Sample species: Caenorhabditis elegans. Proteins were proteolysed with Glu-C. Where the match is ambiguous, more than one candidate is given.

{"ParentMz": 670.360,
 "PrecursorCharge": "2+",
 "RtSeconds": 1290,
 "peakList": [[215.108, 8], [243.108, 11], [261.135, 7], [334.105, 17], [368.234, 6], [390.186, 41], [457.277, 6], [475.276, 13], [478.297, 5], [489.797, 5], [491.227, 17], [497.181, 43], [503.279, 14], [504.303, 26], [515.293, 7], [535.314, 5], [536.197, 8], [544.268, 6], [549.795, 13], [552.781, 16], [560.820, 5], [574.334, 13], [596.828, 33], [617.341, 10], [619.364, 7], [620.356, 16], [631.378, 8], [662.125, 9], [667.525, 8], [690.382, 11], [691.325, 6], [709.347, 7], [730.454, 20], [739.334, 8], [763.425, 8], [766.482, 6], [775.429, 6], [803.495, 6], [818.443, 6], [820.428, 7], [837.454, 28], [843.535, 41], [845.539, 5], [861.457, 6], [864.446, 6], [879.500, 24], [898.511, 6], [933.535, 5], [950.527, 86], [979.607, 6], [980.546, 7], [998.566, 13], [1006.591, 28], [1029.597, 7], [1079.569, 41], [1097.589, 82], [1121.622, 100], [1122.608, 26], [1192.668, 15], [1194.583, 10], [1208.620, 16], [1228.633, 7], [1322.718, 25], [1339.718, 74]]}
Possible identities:
* IEFLKVLYDAE - 99%
Matched intensity: 54%
Cleavages seen: 9 of 10
Protein: Keratin, type II cytoskeletal 2 epidermal (KRT2, P35908)
Position in protein: 310-320
Species: Homo sapiens
Stretches of unproven order: I1-E2
Interpreted peaks: 1121.622 b9, 950.527 y8, 1097.589 y9, 1339.718 precursor, 497.181 y4, 1079.569 y9-H2O, 843.535 b7, 596.828 b10^2, 1006.591 b8, 730.454 b6, 1208.620 y10-H2O, 1192.668 b10, 503.279 b4, 631.378 b5, 709.347 y6, 691.325 y6-H2O